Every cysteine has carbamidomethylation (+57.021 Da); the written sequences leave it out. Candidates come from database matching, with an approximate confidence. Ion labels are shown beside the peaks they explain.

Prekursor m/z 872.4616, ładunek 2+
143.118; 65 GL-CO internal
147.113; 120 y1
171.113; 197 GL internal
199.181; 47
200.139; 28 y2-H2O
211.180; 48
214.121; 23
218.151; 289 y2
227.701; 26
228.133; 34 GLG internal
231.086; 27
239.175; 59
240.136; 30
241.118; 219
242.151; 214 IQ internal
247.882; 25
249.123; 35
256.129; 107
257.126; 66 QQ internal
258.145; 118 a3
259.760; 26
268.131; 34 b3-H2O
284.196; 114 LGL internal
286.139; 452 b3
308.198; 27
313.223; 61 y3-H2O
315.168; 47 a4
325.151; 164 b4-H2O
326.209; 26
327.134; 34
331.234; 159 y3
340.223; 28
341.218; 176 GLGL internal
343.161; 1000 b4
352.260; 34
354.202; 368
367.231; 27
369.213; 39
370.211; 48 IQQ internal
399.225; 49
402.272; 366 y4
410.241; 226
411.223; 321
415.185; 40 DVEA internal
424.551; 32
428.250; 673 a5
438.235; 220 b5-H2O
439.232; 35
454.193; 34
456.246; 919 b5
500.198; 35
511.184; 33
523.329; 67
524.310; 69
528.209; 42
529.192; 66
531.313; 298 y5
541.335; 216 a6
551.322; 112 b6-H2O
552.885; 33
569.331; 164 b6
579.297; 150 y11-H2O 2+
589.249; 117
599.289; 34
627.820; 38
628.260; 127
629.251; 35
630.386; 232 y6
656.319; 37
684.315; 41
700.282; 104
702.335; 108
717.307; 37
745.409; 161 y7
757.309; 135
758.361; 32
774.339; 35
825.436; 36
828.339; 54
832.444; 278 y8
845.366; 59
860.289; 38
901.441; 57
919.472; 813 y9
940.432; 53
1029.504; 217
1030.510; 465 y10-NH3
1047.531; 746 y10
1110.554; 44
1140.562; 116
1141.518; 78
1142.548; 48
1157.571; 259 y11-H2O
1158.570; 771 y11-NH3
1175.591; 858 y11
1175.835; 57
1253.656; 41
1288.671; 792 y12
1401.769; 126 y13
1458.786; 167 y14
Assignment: DGLGLIQQSSDVEALAK
Conf.: 0.99
Next best: -
Error: +2.1 ppm | Backbone bonds with an ion: 14 of 16 | Source protein: Glycerol kinase (glpK, Q6MJQ2) | Species: Bdellovibrio bacteriovorus | Observed mass: 1742.909 Da | Order not shown by the fragments: D1-L3

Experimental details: Sample conditions: organism: Bdellovibrio bacteriovorus; material: cells; extract: whole cell extract; method: Q Exactive, HCD, 120 min gradient. Proteolysis: trypsin. Dissociation method: HCD.